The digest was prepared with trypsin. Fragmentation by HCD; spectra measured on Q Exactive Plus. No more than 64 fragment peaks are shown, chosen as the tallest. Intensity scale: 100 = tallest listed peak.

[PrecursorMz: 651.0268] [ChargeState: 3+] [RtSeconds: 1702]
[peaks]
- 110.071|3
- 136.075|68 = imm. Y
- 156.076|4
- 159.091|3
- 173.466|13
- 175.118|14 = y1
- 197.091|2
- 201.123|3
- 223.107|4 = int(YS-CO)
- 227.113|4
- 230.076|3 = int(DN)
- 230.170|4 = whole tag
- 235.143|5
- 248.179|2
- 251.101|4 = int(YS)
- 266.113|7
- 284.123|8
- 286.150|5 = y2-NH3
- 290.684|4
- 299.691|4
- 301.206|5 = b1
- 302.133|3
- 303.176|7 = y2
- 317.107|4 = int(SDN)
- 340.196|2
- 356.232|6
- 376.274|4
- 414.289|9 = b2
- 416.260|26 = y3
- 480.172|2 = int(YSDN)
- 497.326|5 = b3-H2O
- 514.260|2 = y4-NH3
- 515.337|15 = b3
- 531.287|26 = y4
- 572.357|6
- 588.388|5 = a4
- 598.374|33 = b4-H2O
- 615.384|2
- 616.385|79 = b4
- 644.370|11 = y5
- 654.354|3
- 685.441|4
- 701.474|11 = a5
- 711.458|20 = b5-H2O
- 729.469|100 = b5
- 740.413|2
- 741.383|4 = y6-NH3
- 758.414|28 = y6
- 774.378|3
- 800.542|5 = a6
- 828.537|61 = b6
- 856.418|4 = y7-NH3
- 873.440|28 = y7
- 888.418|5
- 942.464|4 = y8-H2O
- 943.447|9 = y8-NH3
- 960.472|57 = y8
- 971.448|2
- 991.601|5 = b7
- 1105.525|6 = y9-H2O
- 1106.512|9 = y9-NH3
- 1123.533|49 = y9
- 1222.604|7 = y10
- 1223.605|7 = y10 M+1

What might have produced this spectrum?
(tmt)-ALTTLVYSDNIDLQR - confident

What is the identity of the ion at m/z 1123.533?
m/z: 1123.533 | Ion: y9 | Description: the last 9 residues (YSDNIDLQR), charge 1+

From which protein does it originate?
Vacuolar protein 8 (CTHT_0028960, G0S7V6, Chaetomium thermophilum), residues 53 to 67.

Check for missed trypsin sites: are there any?
The peptide contains none.